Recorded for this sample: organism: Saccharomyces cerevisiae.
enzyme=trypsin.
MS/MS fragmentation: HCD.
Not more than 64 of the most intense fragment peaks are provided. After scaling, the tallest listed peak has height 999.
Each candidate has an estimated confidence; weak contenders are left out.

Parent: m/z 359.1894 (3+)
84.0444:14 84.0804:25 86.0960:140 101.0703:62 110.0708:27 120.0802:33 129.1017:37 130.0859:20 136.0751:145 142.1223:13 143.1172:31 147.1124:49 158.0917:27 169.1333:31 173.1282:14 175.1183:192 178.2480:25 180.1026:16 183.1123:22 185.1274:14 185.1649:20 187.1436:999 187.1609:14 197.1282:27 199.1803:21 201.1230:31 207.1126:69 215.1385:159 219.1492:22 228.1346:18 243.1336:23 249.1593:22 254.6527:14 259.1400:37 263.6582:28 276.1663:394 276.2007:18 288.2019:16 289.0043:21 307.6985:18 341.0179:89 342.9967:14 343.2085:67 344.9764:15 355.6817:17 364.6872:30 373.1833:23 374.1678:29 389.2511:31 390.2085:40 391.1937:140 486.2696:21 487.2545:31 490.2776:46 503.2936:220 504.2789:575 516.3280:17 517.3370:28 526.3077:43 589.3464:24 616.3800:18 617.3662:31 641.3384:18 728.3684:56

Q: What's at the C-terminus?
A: That is arginine (R).

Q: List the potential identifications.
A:
* AYLSDHTLR, 0.99

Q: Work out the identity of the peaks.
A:
imm. L/I	86.0960
imm. H	110.0708
imm. Y	136.0751
y1-NH3	158.0917
y1	175.1183
a2	207.1126
y4-H2O(2+)	254.6527
y4(2+)	263.6582
y2	288.2019
y6-H2O(2+)	355.6817
y6(2+)	364.6872
y3	389.2511
y4	526.3077
y5	641.3384
y6	728.3684

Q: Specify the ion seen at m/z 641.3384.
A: m/z 641.3384 is identified as y5, representing the last 5 residues (DHTLR), charge 1+.

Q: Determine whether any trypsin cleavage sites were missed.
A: No missed sites.